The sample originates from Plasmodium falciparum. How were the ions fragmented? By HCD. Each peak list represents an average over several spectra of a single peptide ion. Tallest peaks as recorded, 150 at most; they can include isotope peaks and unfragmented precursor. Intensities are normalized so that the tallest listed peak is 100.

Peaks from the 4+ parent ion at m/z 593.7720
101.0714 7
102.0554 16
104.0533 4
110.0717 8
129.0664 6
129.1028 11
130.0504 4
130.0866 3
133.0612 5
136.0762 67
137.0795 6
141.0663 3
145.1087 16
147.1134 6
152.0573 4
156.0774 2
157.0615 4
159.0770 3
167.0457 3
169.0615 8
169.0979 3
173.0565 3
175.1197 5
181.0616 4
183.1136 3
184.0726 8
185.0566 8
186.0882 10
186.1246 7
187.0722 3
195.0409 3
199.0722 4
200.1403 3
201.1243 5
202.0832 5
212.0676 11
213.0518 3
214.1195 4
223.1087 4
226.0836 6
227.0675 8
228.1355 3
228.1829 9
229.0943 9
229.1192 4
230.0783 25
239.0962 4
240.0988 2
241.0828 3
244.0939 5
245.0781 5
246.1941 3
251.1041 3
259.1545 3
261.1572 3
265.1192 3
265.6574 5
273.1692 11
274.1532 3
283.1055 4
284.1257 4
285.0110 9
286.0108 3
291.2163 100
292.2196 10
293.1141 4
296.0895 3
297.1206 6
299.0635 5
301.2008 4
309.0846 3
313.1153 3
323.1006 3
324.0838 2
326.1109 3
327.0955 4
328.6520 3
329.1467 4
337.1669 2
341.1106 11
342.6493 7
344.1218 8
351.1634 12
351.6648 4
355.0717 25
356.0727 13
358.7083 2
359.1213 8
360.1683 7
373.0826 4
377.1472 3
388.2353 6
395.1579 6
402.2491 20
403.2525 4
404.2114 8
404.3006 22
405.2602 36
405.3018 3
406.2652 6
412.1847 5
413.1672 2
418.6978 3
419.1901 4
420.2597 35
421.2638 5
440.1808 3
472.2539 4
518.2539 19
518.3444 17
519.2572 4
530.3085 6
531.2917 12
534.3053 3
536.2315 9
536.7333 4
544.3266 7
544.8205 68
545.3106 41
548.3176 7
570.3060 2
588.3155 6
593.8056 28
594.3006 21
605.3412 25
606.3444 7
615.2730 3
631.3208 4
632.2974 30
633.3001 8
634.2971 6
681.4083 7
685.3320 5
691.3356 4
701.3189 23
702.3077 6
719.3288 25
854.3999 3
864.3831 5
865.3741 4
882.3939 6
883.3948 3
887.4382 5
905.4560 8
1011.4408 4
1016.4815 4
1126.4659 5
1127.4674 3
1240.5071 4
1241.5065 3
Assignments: 291.2163 is y(1) | 420.2597 is y(2) | 548.3176 is y(3) | 605.3412 is y(4) | 273.1692 is b(1) | 404.2114 is b(2) | 518.2539 is b(3) | 632.2974 is b(4) | 719.3288 is b(5) | 882.3939 is b(6) | 1011.4408 is b(7) | 1126.4659 is b(8) | 1240.5071 is b(9) | 402.2491 is y(2)-H2O | 530.3085 is y(3)-H2O | 531.2917 is y(3)-NH3 | 265.6574 is y(3)-H2O 2+ | 588.3155 is y(4)-NH3 | 887.4382 is y(7)-NH3 | 1016.4815 is y(8)-NH3 | 615.2730 is b(4)-NH3 | 701.3189 is b(5)-H2O | 702.3077 is b(5)-NH3 | 864.3831 is b(6)-H2O | 865.3741 is b(6)-NH3 | 691.3356 is a(5) | 854.3999 is a(6) | 159.0770 is EG-CO internal | 169.0615 is EG-H2O internal | 184.0726 is NS-H2O internal | 186.0882 is GQ internal | 186.1246 is NV-CO internal | 187.0722 is EG internal | 201.1243 is VE-CO internal | 202.0832 is NS internal | 214.1195 is NV internal | 223.1087 is SY-CO internal | 227.0675 is ED-H2O internal | 229.0943 is NN internal | 229.1192 is VE internal | 230.0783 is DN internal | 245.0781 is ED internal | 251.1041 is SY internal | 265.1192 is YE-CO internal | 293.1141 is YE internal | 329.1467 is DNV internal | 341.1106 is EDN-H2O internal | 359.1213 is EDN internal | 101.0714 is imm Q | 102.0554 is imm E | 104.0533 is imm M | 136.0762 is imm Y | 145.1087 is cleaved tag | 137.0795 is imm Y isotope | 292.2196 is y(1) isotope | 403.2525 is y(2)-H2O isotope | 421.2638 is y(2) isotope | 519.2572 is b(3) isotope | 606.3444 is y(4) isotope | 633.3001 is b(4) isotope | 634.2971 is b(4) 2nd isotope | 883.3948 is b(6) isotope | 1127.4674 is b(8) isotope | 1241.5065 is b(9) isotope
Candidate: (+144.10)-QMNNSYEDNVEGQNGQEK(+144.10) (very high)
Mods: an iTRAQ 4-plex tag on the N-terminus and an iTRAQ 4-plex tag on K18
Elemental formula: C90[13C]6H150N28[15N]2O38S
Calculated mass: 2371.0590 Da
Residues the ladder does not order: V10-N14